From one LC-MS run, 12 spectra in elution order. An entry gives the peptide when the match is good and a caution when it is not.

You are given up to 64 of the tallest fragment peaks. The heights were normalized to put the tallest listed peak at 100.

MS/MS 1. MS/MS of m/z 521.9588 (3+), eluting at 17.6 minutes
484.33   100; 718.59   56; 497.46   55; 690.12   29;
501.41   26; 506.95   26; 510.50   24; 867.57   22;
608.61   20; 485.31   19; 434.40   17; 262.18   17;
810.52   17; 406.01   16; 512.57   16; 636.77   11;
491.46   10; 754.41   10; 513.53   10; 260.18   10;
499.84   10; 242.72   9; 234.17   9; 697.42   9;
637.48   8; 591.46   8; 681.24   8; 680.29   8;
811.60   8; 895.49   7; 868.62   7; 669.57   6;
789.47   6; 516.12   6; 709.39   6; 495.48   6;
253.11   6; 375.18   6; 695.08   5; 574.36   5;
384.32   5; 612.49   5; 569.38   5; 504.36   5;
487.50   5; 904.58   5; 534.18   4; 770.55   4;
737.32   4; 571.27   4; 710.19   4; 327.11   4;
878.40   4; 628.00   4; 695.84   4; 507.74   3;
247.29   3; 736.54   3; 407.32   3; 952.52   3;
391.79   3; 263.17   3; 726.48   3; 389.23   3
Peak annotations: 484.33 is y4, 242.72 is y4^2+, 669.57 is y5, 770.55 is y6, 867.57 is y7, 434.40 is y7^2+, 636.77 is y10^2+, 718.59 is y11^2+, 534.18 is b4, 697.42 is b5, 895.49 is b7, 506.95 is y8-H2O^2+, 680.29 is b5-NH3, 485.31 is y4 13C, 868.62 is y7 13C
Putative IDs:
* KYNQYPTK(cam)PVIR (medium)

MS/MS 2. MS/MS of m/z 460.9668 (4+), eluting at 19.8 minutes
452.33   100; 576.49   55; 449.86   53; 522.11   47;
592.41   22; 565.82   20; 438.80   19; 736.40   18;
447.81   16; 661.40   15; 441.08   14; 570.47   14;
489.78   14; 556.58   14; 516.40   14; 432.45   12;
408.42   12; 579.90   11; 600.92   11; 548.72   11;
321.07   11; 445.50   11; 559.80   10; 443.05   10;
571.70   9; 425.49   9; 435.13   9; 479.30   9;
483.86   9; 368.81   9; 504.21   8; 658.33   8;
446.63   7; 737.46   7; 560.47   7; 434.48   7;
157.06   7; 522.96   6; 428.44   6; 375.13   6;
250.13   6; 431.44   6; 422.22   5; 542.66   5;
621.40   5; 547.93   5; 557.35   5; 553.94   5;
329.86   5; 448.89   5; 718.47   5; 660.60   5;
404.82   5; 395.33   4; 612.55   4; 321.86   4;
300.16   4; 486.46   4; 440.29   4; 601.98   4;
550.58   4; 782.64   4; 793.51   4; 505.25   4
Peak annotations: 375.13 is y3, 504.21 is y4, 718.47 is y12^2+, 522.11 is y13^3+, 576.49 is y14^3+, 658.33 is b5, 422.22 is b7^2+, 600.92 is b10^2+, 489.78 is b12^3+, 565.82 is b14^3+, 250.13 is a2, 435.13 is y7^2+ or y11-H2O^3+, 505.25 is y4 13C
Putative IDs:
* NYKDHANELN(deam)HEVEK (medium)
* NYKDHAN(deam)ELNHEVEK (very low)

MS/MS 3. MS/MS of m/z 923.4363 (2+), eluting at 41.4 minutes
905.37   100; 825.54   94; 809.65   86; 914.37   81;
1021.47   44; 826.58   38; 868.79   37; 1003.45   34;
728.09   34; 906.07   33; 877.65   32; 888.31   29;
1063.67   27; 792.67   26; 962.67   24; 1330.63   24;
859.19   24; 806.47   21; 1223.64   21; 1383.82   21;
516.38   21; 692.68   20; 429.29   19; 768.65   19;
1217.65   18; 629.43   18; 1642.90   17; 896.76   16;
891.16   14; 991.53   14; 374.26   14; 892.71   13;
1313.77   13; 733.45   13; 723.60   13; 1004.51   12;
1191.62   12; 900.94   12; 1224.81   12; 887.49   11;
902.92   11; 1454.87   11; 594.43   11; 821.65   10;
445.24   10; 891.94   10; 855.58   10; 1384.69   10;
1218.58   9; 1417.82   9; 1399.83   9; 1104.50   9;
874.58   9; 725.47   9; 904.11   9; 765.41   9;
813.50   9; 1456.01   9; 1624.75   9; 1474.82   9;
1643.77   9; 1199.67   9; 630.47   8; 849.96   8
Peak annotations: no assignments
Putative IDs: none found

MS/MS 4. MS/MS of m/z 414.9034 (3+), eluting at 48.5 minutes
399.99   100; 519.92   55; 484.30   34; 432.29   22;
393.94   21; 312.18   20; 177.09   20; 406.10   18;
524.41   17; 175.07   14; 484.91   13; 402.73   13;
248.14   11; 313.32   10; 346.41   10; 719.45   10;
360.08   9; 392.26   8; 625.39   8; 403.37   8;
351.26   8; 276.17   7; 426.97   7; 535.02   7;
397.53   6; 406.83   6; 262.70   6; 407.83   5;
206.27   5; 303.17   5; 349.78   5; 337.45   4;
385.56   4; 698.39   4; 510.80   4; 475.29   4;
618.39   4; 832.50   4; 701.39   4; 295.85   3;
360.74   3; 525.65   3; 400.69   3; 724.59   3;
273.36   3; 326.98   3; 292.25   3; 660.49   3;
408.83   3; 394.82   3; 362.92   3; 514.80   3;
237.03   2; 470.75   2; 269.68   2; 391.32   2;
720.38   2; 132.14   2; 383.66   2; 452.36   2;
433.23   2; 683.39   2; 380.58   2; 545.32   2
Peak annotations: 175.07 is y1, 312.18 is y2, 524.41 is y4, 625.39 is y5, 724.59 is y6, 362.92 is y6^2+, 426.97 is y7^2+, 484.30 is y8^2+, 519.92 is y9^2+, 276.17 is b2, 391.32 is b3, 618.39 is b5, 719.45 is b6, 360.08 is b6^2+, 832.50 is b7, 701.39 is b6-H2O, 177.09 is a1, 248.14 is a2, 720.38 is b6 13C
Putative IDs:
* (cam)-FADKVTIVHR (fairly high)

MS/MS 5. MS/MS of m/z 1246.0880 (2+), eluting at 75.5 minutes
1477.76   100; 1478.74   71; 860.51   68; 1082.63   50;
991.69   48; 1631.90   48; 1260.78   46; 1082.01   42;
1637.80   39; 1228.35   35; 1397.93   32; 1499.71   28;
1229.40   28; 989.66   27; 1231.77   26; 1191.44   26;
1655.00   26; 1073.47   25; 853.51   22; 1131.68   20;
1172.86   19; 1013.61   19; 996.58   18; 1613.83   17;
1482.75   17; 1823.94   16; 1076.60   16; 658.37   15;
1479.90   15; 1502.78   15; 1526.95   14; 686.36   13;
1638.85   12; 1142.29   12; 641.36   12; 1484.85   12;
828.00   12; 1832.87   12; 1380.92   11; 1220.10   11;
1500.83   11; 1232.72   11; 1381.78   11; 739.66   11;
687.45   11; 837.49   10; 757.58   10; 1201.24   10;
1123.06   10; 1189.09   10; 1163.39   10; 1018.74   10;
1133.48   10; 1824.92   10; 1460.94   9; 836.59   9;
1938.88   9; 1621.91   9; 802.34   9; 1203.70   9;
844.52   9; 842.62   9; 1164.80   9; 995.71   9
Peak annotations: 658.37 is y6, 757.58 is y7, 844.52 is y8, 991.69 is y9, 1477.76 is y14, 1637.80 is y15, 1823.94 is y16, 1082.01 is y19^2+, 1131.68 is y20^2+, 853.51 is b7, 1013.61 is b8, 1499.71 is b13, 1832.87 is b16, 641.36 is y6-NH3, 836.59 is b7-NH3, 996.58 is b8-NH3, 1482.75 is b13-NH3, 739.66 is y14^2+ or y7-H2O, 1478.74 is y14 13C, 1500.83 is b13 13C, 1638.85 is y15 13C, 1824.92 is y16 13C
Putative IDs:
* NNVKPNWC(cam)PGC(cam)GDFSVQAAIQK with an M+1 precursor (high)

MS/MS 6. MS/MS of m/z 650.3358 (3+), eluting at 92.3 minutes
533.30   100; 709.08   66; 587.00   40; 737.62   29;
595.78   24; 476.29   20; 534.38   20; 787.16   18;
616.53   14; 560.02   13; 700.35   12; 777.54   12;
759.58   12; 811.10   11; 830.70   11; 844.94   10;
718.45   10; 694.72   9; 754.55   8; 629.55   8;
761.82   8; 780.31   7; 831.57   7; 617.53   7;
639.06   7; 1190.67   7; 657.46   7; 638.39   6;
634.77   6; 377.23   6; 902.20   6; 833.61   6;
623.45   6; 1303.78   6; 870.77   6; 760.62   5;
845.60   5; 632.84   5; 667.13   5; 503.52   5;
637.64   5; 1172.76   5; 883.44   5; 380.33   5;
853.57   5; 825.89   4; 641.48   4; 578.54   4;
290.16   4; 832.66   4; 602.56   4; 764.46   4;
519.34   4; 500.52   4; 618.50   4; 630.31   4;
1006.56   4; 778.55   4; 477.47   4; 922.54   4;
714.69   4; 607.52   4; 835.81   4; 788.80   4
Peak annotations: 290.16 is y2, 377.23 is y3, 476.29 is y4, 533.30 is y5, 759.58 is y7, 922.54 is y8, 825.89 is y14^2+, 657.46 is b6, 1190.67 is b10, 595.78 is b10^2+, 1303.78 is b11, 709.08 is b12^2+, 737.62 is b13^2+, 787.16 is b14^2+, 830.70 is b15^2+, 587.00 is b10-H2O^2+, 700.35 is b12-NH3^2+ or b12-H2O^2+, 477.47 is y4 13C, 534.38 is y5 13C, 760.62 is y7 13C
Putative IDs:
* ALNQN(deam)DKELYILGVSDR (medium)
* ALNQ(deam)NDKELYILGVSDR (very low)
* ALN(deam)QNDKELYILGVSDR (very low)

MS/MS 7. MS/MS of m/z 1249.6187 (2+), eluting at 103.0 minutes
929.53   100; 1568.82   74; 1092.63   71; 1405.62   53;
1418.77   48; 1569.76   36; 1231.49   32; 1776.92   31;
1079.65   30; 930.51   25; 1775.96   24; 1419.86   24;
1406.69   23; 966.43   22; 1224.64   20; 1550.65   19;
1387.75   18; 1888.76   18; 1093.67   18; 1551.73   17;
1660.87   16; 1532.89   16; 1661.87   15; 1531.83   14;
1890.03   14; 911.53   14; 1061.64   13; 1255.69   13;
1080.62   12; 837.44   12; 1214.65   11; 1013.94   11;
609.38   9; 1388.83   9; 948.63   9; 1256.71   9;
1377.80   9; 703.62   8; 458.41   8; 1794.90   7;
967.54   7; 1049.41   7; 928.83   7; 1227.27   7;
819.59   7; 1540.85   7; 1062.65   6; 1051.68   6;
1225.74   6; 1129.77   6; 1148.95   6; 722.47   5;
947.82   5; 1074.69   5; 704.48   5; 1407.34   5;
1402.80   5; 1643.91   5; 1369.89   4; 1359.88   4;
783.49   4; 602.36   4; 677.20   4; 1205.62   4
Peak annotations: 458.41 is y4, 602.36 is y6, 929.53 is y9, 1092.63 is y10, 1255.69 is y11, 1418.77 is y12, 1531.83 is y13, 1660.87 is y14, 1775.96 is y15, 609.38 is b6, 722.47 is b7, 837.44 is b8, 966.43 is b9, 1079.65 is b10, 1405.62 is b12, 1568.82 is b13, 1794.90 is b15, 911.53 is y9-H2O, 1074.69 is y10-H2O, 1643.91 is y14-NH3, 819.59 is b8-H2O, 1061.64 is b10-H2O, 1224.64 is b11-H2O, 1387.75 is b12-H2O, 1776.92 is b15-H2O, 1051.68 is a10, 1214.65 is a11, 1540.85 is a13, 703.62 is b12^2+ or y7, 948.63 is b16^2+ or b9-H2O, 930.51 is y9 13C, 967.54 is b9 13C, 1062.65 is b10-H2O 13C, 1080.62 is b10 13C, 1093.67 is y10 13C, 1225.74 is b11-H2O 13C, 1256.71 is y11 13C, 1388.83 is b12-H2O 13C, 1406.69 is b12 13C, 1419.86 is y12 13C, 1532.89 is y13 13C, 1569.76 is b13 13C, 1661.87 is y14 13C
Putative IDs:
* EAISAHLDELYYYPETGSPTLK with an M+1 precursor (high)

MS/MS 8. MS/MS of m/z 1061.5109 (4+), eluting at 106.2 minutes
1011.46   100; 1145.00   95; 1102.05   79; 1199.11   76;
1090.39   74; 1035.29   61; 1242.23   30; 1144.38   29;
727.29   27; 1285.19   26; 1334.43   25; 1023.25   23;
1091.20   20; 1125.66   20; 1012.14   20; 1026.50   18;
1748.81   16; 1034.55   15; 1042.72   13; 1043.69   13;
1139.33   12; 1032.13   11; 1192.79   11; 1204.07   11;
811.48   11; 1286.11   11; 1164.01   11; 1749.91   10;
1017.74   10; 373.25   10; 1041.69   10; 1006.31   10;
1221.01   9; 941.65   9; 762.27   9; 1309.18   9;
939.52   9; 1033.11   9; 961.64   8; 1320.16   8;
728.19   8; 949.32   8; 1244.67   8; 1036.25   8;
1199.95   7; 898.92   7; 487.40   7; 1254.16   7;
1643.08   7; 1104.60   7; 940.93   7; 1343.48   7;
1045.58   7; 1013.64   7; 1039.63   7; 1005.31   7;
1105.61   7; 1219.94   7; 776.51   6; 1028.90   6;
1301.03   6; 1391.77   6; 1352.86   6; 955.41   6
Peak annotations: 487.40 is y4, 762.27 is y14^2+, 898.92 is y16^2+, 1013.64 is y18^2+, 1090.39 is y20^2+, 1221.01 is y22^2+, 1343.48 is y24^2+, 941.65 is y25^3+, 1011.46 is y27^3+, 1035.29 is y28^3+, 1102.05 is y30^3+, 1125.66 is y31^3+, 1145.00 is y32^3+, 1199.11 is y33^3+, 1242.23 is y34^3+, 811.48 is b6, 939.52 is b8, 1139.33 is b10, 1032.13 is b18^2+, 373.25 is y3-NH3, 1034.55 is b9-H2O, 1164.01 is y21^2+ or b21-H2O^2+, 1285.19 is y35^3+ or b35^3+
Putative IDs:
* ELFEEYGAISAPIHDENFPGQTC(cam)ISVN(deam)EEVAHGIPSKR with an M+1 precursor (medium)

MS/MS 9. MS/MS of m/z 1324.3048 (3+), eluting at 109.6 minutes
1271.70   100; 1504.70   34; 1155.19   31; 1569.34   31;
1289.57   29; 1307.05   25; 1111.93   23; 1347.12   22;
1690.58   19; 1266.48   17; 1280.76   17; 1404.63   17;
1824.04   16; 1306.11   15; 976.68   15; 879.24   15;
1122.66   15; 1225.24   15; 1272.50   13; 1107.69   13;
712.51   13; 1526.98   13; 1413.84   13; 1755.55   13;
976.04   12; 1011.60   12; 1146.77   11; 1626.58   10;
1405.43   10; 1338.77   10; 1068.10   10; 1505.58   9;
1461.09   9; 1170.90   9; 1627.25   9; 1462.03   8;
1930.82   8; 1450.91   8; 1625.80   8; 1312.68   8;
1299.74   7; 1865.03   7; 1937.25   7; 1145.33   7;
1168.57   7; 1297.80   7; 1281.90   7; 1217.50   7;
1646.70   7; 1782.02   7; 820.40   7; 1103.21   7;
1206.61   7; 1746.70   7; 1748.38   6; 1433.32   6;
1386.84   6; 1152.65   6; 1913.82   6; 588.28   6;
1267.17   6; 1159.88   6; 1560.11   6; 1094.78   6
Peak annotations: 1280.76 is y10, 879.24 is y14^2+, 1068.10 is y18^2+, 712.51 is y18^3+, 1111.93 is y19^2+, 1168.57 is y20^2+, 1225.24 is y21^2+, 1289.57 is y22^2+, 1347.12 is y23^2+, 1404.63 is y24^2+, 1461.09 is y25^2+, 1504.70 is y26^2+, 1569.34 is y27^2+, 1626.58 is y28^2+, 1690.58 is y29^2+, 1755.55 is y30^2+, 1170.90 is y30^3+, 1782.02 is y31-H2O^2+, 1107.69 is y9-NH3 or b21^2+, 1281.90 is y10 13C
Putative IDs:
* GVSFAEENESLDDQ(deam)NISIAGHTFIDRPNYQFTNLK (low)
* GVSFAEENESLDDQN(deam)ISIAGHTFIDRPNYQFTNLK (very low)
* GVSFAEENESLDDQNISIAGHTFIDRPNYQFTN(deam)LK (very low)
* GVSFAEENESLDDQNISIAGHTFIDRPN(deam)YQFTNLK (very low)

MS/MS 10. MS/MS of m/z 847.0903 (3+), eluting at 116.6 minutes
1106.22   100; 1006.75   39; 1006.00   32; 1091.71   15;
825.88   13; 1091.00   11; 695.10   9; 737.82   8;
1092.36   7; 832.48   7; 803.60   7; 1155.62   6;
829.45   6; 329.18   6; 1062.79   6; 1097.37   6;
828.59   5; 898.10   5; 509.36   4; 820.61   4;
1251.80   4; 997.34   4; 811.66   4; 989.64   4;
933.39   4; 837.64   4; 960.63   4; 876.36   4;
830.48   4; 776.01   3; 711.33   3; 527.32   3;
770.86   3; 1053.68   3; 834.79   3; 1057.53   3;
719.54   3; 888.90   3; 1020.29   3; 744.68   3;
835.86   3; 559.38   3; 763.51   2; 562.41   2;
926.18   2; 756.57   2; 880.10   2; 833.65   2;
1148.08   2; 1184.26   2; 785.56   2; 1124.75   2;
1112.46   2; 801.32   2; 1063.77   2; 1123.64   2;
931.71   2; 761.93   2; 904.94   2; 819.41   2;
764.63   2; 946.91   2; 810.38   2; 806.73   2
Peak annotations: 763.51 is y6, 876.36 is y7, 989.64 is y8, 898.10 is y15^2+, 1006.75 is y17^2+, 1106.22 is y19^2+, 329.18 is b3, 527.32 is b5, 719.54 is b13^2+, 776.01 is b14^2+, 509.36 is b5-H2O
Putative IDs:
* NDVPTFAIC(cam)HGPQILIDTDD(cam)LK (very low)
* NDVPTFAIC(cam)HGPQILIDTD(cam)DLK (very low)
* NDVPTFAIC(cam)HGPQILID(cam)TDDLK (very low)
* NDVPTFAIC(cam)HGPQILIDTDDLK(cam) (very low)

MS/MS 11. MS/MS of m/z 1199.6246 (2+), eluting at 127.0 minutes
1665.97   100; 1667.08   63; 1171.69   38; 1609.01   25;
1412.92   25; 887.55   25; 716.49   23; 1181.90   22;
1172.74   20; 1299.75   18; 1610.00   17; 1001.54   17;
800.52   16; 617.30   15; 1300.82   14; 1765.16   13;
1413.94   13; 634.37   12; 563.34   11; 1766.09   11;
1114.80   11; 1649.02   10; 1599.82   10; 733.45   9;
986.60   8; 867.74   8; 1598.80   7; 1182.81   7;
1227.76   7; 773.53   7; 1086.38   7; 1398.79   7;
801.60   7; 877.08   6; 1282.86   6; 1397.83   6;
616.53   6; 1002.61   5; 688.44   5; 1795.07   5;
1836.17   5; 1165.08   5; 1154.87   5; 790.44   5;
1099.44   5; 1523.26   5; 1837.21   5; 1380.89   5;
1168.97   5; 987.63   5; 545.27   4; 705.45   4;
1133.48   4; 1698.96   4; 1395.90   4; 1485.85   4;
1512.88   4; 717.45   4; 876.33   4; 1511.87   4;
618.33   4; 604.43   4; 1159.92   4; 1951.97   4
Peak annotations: 604.43 is y5, 800.52 is y7, 1001.54 is y9, 1171.69 is y11, 1299.75 is y12, 1412.92 is y13, 1609.01 is y15, 1665.97 is y16, 1765.16 is y17, 1836.17 is y18, 1086.38 is y21^2+, 563.34 is b5, 634.37 is b6, 733.45 is b7, 790.44 is b8, 986.60 is b10, 1227.76 is b12, 1397.83 is b14, 1598.80 is b16, 1795.07 is b18, 1395.90 is y13-NH3, 1649.02 is y16-NH3, 545.27 is b5-H2O, 617.30 is b6-NH3, 1380.89 is b14-NH3, 705.45 is a7, 887.55 is y8 or b9, 1114.80 is y10 or y22^2+, 618.33 is b6-NH3 13C, 801.60 is y7 13C, 987.63 is b10 13C, 1002.61 is y9 13C, 1172.74 is y11 13C, 1300.82 is y12 13C, 1413.94 is y13 13C, 1610.00 is y15 13C, 1667.08 is y16 13C, 1766.09 is y17 13C, 1837.21 is y18 13C
Putative IDs:
* (cam)-LGGYDAVGPVLQGLNSPVNDLSR (very low)
* LGGYD(cam)AVGPVLQGLNSPVNDLSR (very low)

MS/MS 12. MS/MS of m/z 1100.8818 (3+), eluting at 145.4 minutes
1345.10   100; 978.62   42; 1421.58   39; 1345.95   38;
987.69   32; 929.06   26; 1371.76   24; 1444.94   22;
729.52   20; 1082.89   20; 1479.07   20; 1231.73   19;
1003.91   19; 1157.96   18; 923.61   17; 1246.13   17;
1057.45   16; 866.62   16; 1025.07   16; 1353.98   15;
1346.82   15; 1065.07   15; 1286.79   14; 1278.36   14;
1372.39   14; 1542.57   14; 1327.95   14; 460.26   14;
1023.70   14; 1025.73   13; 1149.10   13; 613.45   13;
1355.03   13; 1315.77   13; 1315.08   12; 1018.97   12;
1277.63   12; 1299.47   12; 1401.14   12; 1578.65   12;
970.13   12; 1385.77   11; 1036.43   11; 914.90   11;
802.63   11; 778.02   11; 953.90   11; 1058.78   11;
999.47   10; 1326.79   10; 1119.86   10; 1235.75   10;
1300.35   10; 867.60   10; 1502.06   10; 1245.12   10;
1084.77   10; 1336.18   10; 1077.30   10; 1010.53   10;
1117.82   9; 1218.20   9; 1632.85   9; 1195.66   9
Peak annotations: 460.26 is y4, 729.52 is y7, 987.69 is y9, 1231.73 is y11, 1023.70 is y18^2+, 1218.20 is y22^2+, 1345.10 is y25^2+, 1502.06 is y28^2+, 613.45 is b5, 866.62 is b8, 923.61 is b9, 1326.79 is b13, 978.62 is b18^2+, 1157.96 is b21^2+, 1286.79 is b23^2+, 1371.76 is b25^2+, 1421.58 is b26^2+, 1479.07 is b27^2+, 1444.94 is y13 or y27^2+, 867.60 is b8 13C
Putative IDs:
* (cam)-LKNAEPGVGFNAATNEWVNMLEEGIVDPTK (low)
* LK(cam)NAEPGVGFNAATNEWVNMLEEGIVDPTK (very low)
* LKNAE(cam)PGVGFNAATNEWVNMLEEGIVDPTK (very low)

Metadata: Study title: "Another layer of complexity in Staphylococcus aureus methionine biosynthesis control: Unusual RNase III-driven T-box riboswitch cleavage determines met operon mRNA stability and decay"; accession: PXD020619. Taxon: Staphylococcus aureus subsp. aureus str. Newman. Conditions of this sample: strain: Newman; material: cells; medium: chemically defined medium without methionine; treatment: methionine addition after methionine deprivation; dose: 10 mM methionine; time: 240 min after methionine addition; method: Orbitrap Elite, label-free. For digestion, trypsin was used. Fragmentation type: CID. MS2 resolution: low (0.5 m/z tolerance).